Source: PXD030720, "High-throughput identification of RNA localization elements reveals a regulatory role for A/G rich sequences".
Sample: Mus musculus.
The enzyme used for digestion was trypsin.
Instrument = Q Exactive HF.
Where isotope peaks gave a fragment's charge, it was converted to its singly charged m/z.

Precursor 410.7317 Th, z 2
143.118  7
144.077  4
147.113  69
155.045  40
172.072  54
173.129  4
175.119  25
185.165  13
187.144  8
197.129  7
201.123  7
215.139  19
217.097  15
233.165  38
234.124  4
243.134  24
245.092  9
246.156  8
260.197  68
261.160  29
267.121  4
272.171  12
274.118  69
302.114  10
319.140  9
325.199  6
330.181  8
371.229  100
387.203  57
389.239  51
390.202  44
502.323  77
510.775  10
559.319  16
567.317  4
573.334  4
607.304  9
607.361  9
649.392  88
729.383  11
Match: GNFLEIK
Confidence in the match: 99%
Next best: nothing close
Chemical formula: C38H61N9O11
Precursor error: -0.3 ppm
Intensity explained: 69%
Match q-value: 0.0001
Source protein: Chromodomain-helicase-DNA-binding protein 4 (Chd4, Q6PDQ2)
Location: 1775-1781
Organism: Mus musculus
Precursor neutral mass: 819.449 Da
Order not shown by the fragments: G1-N2
Fragment assignments:
a2	144.077
y1	147.113
b2-NH3	155.045
b2	172.072
LE-CO internal	215.139
FL-CO internal	233.165
LE internal	243.134
y2	260.197
FL internal	261.160
b3-NH3	302.114
b3	319.140
y5++	325.199
y3-H2O	371.229
y3	389.239
FLE internal	390.202
y4	502.323
y5	649.392